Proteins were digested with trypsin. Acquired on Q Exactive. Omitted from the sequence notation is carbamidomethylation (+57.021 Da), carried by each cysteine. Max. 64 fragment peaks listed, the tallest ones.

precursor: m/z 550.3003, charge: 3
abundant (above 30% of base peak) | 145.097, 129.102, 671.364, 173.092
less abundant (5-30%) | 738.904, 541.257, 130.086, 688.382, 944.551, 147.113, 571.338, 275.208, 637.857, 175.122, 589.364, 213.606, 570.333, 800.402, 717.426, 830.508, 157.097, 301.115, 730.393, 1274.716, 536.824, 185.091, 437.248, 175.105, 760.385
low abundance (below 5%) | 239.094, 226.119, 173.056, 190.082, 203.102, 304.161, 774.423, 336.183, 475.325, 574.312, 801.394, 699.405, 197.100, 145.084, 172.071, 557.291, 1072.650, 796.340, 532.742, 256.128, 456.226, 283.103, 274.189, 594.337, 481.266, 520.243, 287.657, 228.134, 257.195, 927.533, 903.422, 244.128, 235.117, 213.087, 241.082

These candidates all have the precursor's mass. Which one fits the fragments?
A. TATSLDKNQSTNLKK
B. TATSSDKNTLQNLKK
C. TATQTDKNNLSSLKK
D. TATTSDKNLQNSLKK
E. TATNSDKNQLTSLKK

D, TATTSDKNLQNSLKK. b and y ions with a match: 6 for A, 6 for B, 7 for C, 16 for D and 7 for E.

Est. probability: 99%
Assignments: a2+ = 145.097 | y1-H2O+ = 129.102 | b2+ = 173.092 | y13++ = 738.904 | y1-NH3+ = 130.086 | y12++ = 688.382 | y8+ = 944.551 | y1+ = 147.113 | y2+ = 275.208 | y11++ = 637.857 | y5+ = 589.364 | y6+ = 717.426 | y7+ = 830.508 | y13-NH3++ = 730.393 | y11+ = 1274.716 | y9++ = 536.824 | internal TT-H2O = 185.091 | internal TT = 203.102 | y14++ = 774.423 | y4+ = 475.325 | y9+ = 1072.650 | b3-H2O+ = 256.128 | y10++ = 594.337 | internal NL = 228.134 | y2-H2O+ = 257.195 | y8-NH3+ = 927.533 | internal DK = 244.128